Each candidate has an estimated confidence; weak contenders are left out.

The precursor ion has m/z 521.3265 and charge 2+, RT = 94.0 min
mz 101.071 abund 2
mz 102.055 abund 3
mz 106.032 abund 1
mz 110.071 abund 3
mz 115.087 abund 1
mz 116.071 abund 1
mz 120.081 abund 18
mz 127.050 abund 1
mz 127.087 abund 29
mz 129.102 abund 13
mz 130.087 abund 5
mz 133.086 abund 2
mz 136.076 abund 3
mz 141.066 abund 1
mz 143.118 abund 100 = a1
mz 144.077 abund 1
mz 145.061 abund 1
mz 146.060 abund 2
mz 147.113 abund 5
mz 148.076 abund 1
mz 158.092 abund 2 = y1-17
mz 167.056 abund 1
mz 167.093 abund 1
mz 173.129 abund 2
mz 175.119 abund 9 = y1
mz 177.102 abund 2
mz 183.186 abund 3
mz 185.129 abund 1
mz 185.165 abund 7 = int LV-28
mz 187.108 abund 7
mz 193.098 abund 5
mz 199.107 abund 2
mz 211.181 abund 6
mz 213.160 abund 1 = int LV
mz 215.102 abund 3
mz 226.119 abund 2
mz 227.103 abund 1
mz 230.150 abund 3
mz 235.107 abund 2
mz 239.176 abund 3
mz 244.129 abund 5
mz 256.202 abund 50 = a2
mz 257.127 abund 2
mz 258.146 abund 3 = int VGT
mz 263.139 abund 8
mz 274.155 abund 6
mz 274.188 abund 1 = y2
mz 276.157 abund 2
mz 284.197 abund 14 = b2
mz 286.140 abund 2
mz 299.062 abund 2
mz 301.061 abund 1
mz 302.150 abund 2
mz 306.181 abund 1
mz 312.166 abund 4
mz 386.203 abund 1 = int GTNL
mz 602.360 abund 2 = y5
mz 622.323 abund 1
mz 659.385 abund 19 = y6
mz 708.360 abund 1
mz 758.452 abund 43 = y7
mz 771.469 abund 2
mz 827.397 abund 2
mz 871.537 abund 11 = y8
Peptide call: (+57.02)-ILVGTNLVR (strong, 85%)
Modifications: carbamidomethylation on the N-terminus
Monoisotopic mass: 1040.6342 Da
Mass error: +4.0 ppm
Bonds covered: 6 of 8
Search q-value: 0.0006
Protein match: Vacuolar protein sorting-associated protein 35 (VPS35, Q96QK1)
Position in protein: 218-226
Organism: Homo sapiens
Observed mass: 1040.638 Da
Stretches of unproven order: T5-L7

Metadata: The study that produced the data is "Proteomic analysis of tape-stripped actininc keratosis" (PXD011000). Taxon: Homo sapiens. Sample details: material: skin stratum corneum (tape strip); clinical group: actinic keratosis lesion. Enzymatic digestion was performed using trypsin. Precursors were fragmented using HCD; instrument: Q Exactive.